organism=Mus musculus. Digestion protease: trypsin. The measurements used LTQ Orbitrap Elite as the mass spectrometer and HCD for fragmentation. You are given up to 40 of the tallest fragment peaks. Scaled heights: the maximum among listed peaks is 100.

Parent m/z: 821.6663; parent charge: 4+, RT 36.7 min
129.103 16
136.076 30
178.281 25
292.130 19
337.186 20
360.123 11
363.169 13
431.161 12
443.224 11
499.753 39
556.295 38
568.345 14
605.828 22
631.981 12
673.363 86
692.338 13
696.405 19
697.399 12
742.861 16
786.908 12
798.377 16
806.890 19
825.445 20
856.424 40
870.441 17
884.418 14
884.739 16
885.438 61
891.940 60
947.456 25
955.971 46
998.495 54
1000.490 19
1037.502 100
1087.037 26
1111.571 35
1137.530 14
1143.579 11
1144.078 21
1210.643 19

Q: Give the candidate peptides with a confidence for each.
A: (ac)-MEGAKPTLQLVYQAVQALYHDPDPSGKER
Match confidence: confident

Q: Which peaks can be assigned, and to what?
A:
136.08 imm Y
292.13 int(YQ)
337.19 y6++
360.12 b3+
363.17 int(YQA)
431.16 b4+
443.22 y8++
499.75 b9++
556.30 b10++
605.83 b11++
673.36 y6+
742.86 y13++
786.91 b14++
798.38 y14-NH3++
806.89 y14++
856.42 y15++
870.44 b8+
885.44 y8+
891.94 y16++
947.46 y17-NH3++
955.97 y17++
998.50 b9+
1037.50 y18++
1087.04 y19++
1111.57 b10+
1137.53 y10+
1143.58 y20++
1144.08 y20++ M+1
1210.64 b11+